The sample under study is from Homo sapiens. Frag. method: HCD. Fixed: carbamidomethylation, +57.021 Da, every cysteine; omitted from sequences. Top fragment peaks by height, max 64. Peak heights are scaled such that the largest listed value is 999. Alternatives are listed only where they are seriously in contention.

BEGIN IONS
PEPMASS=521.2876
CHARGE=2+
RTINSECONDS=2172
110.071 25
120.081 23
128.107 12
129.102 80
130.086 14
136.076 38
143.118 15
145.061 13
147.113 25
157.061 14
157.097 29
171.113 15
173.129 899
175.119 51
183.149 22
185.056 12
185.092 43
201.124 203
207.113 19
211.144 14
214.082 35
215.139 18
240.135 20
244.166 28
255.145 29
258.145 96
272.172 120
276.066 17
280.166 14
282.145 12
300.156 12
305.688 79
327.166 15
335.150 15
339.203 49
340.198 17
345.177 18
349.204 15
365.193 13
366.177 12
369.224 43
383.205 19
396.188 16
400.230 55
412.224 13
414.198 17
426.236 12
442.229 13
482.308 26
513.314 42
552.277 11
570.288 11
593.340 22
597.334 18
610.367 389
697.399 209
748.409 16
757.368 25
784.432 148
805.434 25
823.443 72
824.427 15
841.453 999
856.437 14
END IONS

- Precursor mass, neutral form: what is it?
  1040.561 Da, which is the difference m/z − 1.00728 multiplied by 2.

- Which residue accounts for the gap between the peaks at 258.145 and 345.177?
  A difference of 87.032 is observed; it matches serine (S), residue mass 87.032.

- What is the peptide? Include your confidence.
  SLGSSPIQPR
Conf.: high, 99%
Lower-ranked matches: -

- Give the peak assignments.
  143.118: internal-LG-CO; 145.061: internal-GS; 157.097: internal-SP-CO; 171.113: internal-LG; 173.129: a2; 175.119: y1; 183.149: internal-PI-CO; 185.092: internal-SP; 201.124: b2; 211.144: internal-PI; 240.135: b3-H2O; 255.145: y2-NH3; 258.145: b3; 272.172: y2; 305.688: y5++; 327.166: b4-H2O; 339.203: internal-PIQ; 340.198: y6-H2O++; 345.177: b4; 349.204: y6++; 383.205: y3-NH3; 400.230: y3; 412.224: y8-H2O++; 414.198: b5-H2O; 426.236: internal-SPIQ; 513.314: y4; 593.340: y5-NH3; 610.367: y5; 697.399: y6; 784.432: y7; 823.443: y8-H2O; 824.427: y8-NH3; 841.453: y8

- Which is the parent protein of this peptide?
  Contactin-associated protein 1 (CNTNAP1, P78357), residues 237 to 246.